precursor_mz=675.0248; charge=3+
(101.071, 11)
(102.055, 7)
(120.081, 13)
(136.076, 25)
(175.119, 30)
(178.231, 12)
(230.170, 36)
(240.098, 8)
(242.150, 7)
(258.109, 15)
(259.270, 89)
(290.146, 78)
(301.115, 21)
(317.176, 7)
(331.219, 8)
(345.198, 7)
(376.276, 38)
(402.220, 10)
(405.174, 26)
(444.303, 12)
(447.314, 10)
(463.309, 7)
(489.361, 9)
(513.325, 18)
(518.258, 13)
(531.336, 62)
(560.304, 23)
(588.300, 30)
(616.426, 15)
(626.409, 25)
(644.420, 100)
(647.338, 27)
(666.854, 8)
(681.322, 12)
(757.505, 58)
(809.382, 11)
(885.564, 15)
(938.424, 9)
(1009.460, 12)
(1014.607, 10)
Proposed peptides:
1. [+229.1629]-TISIIQEAEQYIN[+0.9840]DR | 99%
Mods: a TMT 6/10/11-plex tag on the N-terminus and deamidation on N13
Elemental formula: C85[13C]4H144N21[15N]O31
Bonds covered: 14 of 14
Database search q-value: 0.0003
Protein: Uncharacterized oxidoreductase YuxG (yuxG, P40747)
Measured neutral mass: 2022.053 Da
Fragment matches:
101.071  imm. Q
102.055  imm. E
136.076  imm. Y
175.119  y(1)
230.170  cleaved tag
240.098  QE-H2O internal
242.150  IQ internal
258.109  QE internal
290.146  y(2)
331.219  b(1)
405.174  y(3)
444.303  b(2)
513.325  b(3)-H2O
518.258  y(4)
531.336  b(3)
616.426  a(4)
626.409  b(4)-H2O
644.420  b(4)
681.322  y(5)
757.505  b(5)
809.382  y(6)
885.564  b(6)
938.424  y(7)
1009.460  y(8)
1014.607  b(7)

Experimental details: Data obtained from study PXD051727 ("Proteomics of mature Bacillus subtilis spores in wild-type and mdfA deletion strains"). Sampled organism(s): Bacillus subtilis PY79. Spores lysed in 8 M urea, reduced with TCEP, alkylated with chloroacetamide, digested with LysC and trypsin, C18 desalted, TMT10plex labelled, high-pH reversed-phase fractionated into 8 fractions; nano-UPLC C18 with Orbitrap Fusion Lumos HCD data-dependent acquisition. Cleaved with trypsin.